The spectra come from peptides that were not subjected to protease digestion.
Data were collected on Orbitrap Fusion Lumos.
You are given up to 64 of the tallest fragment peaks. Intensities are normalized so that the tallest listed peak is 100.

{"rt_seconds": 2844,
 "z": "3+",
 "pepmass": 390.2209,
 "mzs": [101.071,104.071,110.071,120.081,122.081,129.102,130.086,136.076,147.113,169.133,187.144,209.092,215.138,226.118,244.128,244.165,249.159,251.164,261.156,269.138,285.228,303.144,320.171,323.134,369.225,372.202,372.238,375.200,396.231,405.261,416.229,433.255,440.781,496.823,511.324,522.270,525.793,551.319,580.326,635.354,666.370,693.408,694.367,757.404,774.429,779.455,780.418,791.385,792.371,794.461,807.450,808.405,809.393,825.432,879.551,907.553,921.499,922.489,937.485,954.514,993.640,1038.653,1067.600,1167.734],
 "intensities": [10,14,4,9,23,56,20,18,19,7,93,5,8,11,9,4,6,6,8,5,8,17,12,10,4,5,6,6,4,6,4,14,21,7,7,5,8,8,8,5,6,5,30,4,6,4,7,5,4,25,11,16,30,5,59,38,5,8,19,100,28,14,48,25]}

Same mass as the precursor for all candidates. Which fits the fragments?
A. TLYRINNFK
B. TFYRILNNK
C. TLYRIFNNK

Select C (TLYRIFNNK).

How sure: 99%
Peak labels: 954.514 [y7]; 187.144 [a2]; 129.102 [y1-H2O]; 1067.600 [y8]; 794.461 [b6]; 130.086 [y1-NH3]; 147.113 [y1]; 937.485 [y7-NH3]; 136.076 [Imm-Y]; 433.255 [internal-LYR]; 320.171 [internal-YR]; 244.128 [y2-NH3]; 120.081 [Imm-F]; 215.138 [b2]; 580.326 [internal-YRIF]; 525.793 [y8-NH3^2]; 261.156 [y2]; 774.429 [y6-NH3]; 375.200 [y3]; 522.270 [y4]; 635.354 [y5]; 396.231 [y6^2]